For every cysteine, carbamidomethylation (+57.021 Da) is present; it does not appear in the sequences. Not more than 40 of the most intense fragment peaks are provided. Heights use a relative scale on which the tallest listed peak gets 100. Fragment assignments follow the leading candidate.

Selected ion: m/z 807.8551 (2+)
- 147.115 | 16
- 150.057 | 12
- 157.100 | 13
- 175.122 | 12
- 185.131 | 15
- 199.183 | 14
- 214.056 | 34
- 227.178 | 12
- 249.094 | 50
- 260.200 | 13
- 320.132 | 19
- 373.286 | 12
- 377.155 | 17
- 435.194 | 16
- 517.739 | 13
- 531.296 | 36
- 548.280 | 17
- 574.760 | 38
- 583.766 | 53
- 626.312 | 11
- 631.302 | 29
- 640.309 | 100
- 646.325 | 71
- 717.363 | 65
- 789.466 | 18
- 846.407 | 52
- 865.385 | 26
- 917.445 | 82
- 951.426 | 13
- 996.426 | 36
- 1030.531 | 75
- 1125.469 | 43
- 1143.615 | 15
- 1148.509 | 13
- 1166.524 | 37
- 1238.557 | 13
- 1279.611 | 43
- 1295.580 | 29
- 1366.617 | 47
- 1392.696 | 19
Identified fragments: 175.12 y1, 865.39 y7, 996.43 y8, 1125.47 y9, 1238.56 y10, 1295.58 y11, 1366.62 y12, 249.09 b2, 320.13 b3, 377.16 b4
Peptide matches:
#1 TM(ox)AGLEMTEEMAER, probability 99%
Chemical formula: C63H107N17O26S3
Calculated mass: 1613.6735 Da
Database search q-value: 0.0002
Order not fixed by the main ion series: T1-M2, T8-E13

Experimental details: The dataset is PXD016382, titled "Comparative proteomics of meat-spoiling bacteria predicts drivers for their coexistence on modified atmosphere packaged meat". Sample conditions: material: bacterial cells; medium: meat simulation medium; time: exponential growth phase. Peptides were generated by digestion with trypsin. Fragment spectra were generated by HCD and measured on Q Exactive HF-X.